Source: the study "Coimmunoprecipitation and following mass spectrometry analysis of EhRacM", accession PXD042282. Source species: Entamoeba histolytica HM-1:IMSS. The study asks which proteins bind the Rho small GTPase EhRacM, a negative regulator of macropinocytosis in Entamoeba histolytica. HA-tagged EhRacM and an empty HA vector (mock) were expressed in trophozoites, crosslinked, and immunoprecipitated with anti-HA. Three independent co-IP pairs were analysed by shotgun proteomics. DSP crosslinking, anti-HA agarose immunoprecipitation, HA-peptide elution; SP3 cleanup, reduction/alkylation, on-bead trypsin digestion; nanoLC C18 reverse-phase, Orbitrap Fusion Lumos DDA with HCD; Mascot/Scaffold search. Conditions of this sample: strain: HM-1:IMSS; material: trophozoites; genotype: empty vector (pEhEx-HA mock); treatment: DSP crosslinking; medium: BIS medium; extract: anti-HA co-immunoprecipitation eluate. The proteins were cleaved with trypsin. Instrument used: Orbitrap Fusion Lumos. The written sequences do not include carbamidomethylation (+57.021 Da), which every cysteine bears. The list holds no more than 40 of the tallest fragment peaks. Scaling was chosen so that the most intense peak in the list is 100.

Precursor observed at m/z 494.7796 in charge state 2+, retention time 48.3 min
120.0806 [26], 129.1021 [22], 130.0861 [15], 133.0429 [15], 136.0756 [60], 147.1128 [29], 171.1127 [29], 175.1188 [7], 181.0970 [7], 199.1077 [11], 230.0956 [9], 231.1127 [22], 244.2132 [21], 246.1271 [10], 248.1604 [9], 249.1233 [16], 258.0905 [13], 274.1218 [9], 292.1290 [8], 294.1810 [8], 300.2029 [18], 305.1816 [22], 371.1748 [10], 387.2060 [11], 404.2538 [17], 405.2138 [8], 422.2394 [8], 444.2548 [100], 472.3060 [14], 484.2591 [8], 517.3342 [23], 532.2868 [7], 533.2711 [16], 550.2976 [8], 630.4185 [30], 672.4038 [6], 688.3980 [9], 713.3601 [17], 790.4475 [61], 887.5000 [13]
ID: TPCLLVGTK
Confidence: confident
PTMs: only the fixed ones; Molecular formula: C43H77N11O13S; Calculated monoisotopic mass: 987.5423 Da; Explained intensity: 63%
Annotation: {"129.1021": "y1-H2O", "130.0861": "y1-NH3", "133.0429": "imm(C(cam))", "147.1128": "y1", "171.1127": "a2", "181.0970": "b2-H2O", "199.1077": "b2", "230.0956": "int. PC-CO", "246.1271": "int. CL-CO", "248.1604": "y2", "258.0905": "int. PC", "274.1218": "int. CL", "305.1816": "y3", "371.1748": "int. PCL", "387.2060": "int. CLL", "404.2538": "y4", "444.2548": "y8^2", "484.2591": "int. PCLL", "517.3342": "y5", "630.4185": "y6", "790.4475": "y7", "887.5000": "y8"}